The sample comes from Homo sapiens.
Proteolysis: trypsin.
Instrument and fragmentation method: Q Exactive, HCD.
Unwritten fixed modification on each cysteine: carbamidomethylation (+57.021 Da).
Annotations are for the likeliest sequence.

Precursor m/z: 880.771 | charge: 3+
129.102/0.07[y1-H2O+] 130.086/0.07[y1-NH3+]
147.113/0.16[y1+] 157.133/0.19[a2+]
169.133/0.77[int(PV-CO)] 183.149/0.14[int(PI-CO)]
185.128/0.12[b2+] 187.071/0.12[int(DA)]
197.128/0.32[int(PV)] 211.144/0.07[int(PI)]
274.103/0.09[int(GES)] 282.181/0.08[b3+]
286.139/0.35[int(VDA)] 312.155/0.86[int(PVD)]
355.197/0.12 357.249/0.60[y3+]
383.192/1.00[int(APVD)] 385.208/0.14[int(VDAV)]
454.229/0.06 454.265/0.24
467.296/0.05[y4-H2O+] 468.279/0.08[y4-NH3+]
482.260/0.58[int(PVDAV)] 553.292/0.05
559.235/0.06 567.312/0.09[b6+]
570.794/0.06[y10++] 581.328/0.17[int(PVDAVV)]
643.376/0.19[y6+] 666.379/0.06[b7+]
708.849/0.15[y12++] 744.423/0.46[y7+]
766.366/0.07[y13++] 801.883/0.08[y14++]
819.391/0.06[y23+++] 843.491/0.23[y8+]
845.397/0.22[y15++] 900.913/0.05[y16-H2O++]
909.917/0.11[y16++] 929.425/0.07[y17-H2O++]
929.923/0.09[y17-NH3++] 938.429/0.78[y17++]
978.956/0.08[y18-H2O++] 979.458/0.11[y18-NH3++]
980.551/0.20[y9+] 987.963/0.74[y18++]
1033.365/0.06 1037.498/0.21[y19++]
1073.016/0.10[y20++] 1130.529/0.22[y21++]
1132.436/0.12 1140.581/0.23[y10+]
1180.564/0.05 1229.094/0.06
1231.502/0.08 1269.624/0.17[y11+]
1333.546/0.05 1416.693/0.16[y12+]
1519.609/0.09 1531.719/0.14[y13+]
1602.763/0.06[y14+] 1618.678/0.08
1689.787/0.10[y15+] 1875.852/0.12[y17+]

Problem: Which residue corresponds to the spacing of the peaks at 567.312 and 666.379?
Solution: The gap is 99.067, which matches valine (V), residue mass 99.068.

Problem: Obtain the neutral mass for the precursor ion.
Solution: It comes to 2639.291 Da, via (m/z − 1.00728) × 3.

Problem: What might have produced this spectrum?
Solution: LAPVDAVVGESADFECHVTGTQPIK
P(correct): 0.99